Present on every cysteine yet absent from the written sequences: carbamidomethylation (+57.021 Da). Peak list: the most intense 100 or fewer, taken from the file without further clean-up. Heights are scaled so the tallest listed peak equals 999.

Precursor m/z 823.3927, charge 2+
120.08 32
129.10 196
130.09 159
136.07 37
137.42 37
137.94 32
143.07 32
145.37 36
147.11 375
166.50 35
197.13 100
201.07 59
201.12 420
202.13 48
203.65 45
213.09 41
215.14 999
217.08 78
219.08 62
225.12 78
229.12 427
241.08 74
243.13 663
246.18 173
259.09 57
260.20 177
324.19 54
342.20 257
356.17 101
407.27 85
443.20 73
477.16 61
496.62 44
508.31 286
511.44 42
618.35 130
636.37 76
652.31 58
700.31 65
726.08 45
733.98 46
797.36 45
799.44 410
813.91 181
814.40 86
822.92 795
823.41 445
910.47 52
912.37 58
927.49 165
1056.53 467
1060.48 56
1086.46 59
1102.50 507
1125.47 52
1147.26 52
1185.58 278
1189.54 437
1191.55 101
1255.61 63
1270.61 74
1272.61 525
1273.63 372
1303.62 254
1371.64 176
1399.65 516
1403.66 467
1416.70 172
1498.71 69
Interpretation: ELMSEEQYQTFLK (firm)
Elemental formula: C73H112N16O25S; Mass error: +0.2 ppm; Share of listed intensity explained: 49%; Backbone bonds with an ion: 11 of 12; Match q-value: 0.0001; Organism: Trichoplusia ni
Ions assigned:
m/z 120.08: imm. F
m/z 129.10: y1-H2O+
m/z 130.09: y1-NH3+
m/z 136.07: imm. Y
m/z 147.11: y1+
m/z 201.07: internal MS-H2O
m/z 215.14: a2+
m/z 217.08: internal SE
m/z 219.08: internal MS
m/z 225.12: b2-H2O+
m/z 241.08: internal EE-H2O
m/z 243.13: b2+
m/z 259.09: internal EE
m/z 260.20: y2+
m/z 356.17: b3-H2O+
m/z 407.27: y3+
m/z 443.20: b4-H2O+
m/z 477.16: internal MSEE
m/z 508.31: y4+
m/z 618.35: y5-H2O+
m/z 636.37: y5+
m/z 799.44: y6+
m/z 910.47: y7-NH3+
m/z 927.49: y7+
m/z 1056.53: y8+
m/z 1185.58: y9+
m/z 1272.61: y10+
m/z 1403.66: y11+
m/z 1498.71: y12-H2O+

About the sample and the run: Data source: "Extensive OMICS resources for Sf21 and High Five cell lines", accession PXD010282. The study covers Spodoptera frugiperda and Trichoplusia ni. Experimental condition: strain: High Five; material: cells; extract: tryptic peptides, high pH reversed-phase prefractionated; method: MaxQuant Andromeda peak list, HCD FTMS. The protease used was trypsin. Charge deconvolution was applied to those fragments whose charge was readable.